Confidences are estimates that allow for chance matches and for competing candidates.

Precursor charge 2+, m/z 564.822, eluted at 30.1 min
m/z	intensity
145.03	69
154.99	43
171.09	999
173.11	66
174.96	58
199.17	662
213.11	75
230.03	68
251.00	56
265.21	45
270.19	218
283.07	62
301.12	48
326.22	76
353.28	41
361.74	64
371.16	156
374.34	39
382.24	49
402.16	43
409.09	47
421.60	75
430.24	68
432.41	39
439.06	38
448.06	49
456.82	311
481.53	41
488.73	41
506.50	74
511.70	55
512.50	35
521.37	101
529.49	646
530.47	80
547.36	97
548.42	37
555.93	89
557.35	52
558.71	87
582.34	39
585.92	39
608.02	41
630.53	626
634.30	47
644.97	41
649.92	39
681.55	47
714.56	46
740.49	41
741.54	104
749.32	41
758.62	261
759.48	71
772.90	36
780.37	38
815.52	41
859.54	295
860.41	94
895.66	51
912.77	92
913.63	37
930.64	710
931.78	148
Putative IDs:
1) VVATQTPSGLR (prob. 99%)
Modified residues: none; Matched intensity: 70%; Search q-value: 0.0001; Measured neutral mass: 1127.629 Da; Residues the ladder does not order: S8-R11
Interpreted peaks:
ion	m/z
a2	171.09
b2	199.17
b3	270.19
b4-H2O	353.28
b4	371.16
y4	432.41
y9-H2O++	456.82
y5	529.49
y5 13C	530.47
precursor-H2O++	555.93
b6-H2O	582.34
y6	630.53
y7-H2O	740.49
y7-NH3	741.54
y7	758.62
y7 13C	759.48
y8	859.54
y8 13C	860.41
y9	930.64
y9 13C	931.78

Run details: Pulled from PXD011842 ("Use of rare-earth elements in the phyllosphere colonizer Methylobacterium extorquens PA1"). Sample: Methylorubrum extorquens PA1. Sample conditions: strain: PA1; material: bacterial cells. Proteins were cut into peptides with trypsin. The peptide ions were fragmented by HCD; the mass spectrometer was Orbitrap Fusion. MS2 resolution: low (0.5 m/z tolerance).